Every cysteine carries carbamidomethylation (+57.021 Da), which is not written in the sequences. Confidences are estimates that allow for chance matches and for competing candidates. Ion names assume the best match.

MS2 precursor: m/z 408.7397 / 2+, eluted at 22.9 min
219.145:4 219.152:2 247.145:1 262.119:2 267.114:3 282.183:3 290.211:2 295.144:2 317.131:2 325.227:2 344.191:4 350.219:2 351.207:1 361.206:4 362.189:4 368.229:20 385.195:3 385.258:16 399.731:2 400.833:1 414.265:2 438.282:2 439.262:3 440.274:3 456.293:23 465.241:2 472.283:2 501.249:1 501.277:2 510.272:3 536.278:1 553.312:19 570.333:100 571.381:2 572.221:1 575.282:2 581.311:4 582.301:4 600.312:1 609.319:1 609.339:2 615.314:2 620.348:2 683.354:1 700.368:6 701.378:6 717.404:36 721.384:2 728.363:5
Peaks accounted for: y3 +PLR = 385.258; y4 +A = 456.293; y5 +N = 570.333; y6 +F = 717.404; b2 +VF = 247.145; y3-17 = 368.229; y4-18 = 438.282; y4-17 = 439.262; y5-17 = 553.312; y6-17 = 700.368; a2 = 219.152; parent-18(2+) = 399.731; int(FN) = 262.119; int(APL) = 282.183
Shortlist:
- VFNAPLR - 98%
PTMs: none; Elemental formula: C38H61N11O9; Monoisotopic mass: 815.4654 Da; Error: -0.6 ppm; Backbone bonds with an ion: 4 of 6; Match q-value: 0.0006; Species: Caulobacter vibrioides; Neutral mass: 815.465 Da; Order not shown by the fragments: P5-R7

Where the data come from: Taxonomy: Caulobacter vibrioides NA1000. Recorded for this sample: strain: NA1000; medium: PYE. The protease used was trypsin. The mass spectrometer was timsTOF Pro.